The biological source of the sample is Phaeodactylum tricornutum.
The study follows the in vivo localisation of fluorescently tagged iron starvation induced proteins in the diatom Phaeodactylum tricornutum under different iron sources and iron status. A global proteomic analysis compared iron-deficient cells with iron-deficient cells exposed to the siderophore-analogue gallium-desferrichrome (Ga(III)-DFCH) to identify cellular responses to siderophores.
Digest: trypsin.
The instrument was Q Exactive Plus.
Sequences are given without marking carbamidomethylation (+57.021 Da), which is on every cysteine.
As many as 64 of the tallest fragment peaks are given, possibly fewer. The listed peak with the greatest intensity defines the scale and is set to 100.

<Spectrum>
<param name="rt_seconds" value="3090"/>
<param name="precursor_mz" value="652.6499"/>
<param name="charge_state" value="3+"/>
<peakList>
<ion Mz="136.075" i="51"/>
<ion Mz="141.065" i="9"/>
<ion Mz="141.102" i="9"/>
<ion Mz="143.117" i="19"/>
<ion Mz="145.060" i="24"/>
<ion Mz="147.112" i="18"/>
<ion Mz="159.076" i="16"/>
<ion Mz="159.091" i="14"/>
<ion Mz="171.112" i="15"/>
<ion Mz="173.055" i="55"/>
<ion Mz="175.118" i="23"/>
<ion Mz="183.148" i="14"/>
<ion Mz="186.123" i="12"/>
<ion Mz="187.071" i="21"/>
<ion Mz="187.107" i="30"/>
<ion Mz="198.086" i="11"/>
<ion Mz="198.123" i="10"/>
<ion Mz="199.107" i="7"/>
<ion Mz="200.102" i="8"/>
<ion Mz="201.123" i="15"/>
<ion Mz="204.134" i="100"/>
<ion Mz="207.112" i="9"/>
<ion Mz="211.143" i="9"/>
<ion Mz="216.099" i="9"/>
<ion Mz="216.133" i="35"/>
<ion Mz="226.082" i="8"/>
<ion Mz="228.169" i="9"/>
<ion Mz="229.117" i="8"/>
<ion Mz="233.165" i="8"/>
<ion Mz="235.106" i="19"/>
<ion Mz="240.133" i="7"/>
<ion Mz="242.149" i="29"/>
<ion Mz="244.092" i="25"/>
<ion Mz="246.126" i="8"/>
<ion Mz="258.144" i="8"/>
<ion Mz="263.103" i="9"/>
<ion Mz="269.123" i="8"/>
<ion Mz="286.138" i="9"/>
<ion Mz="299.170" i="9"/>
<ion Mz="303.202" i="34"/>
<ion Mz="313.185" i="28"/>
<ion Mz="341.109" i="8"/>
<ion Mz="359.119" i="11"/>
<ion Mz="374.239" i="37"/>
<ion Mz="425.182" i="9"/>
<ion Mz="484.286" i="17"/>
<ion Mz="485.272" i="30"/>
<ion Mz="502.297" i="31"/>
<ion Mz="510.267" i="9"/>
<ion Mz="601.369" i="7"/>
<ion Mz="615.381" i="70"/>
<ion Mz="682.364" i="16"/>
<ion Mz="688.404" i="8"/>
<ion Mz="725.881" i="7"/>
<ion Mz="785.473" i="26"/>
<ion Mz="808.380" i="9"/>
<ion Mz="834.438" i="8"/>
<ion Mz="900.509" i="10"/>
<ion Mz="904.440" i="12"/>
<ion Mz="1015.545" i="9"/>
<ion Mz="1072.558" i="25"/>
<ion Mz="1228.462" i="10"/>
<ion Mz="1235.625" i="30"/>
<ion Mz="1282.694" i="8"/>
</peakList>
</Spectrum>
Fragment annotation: none
Best hit: none found